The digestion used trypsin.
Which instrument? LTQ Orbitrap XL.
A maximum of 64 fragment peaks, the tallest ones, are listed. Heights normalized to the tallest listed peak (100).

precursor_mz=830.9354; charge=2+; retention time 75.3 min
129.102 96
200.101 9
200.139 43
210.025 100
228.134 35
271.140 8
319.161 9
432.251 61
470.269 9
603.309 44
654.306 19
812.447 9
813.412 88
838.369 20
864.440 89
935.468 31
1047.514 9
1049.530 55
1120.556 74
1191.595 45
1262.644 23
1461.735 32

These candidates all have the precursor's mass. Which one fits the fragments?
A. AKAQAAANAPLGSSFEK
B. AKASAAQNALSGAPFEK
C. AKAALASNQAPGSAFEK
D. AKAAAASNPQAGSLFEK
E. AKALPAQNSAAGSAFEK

A.

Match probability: 99%
Peak assignments:
129.10	y1-H2O
200.10	internal AQ
200.14	b2
271.14	internal AQA
470.27	b5
654.31	y6
864.44	y8
935.47	y9
1049.53	y10
1120.56	y11
1191.60	y12
1262.64	y13
1461.74	y15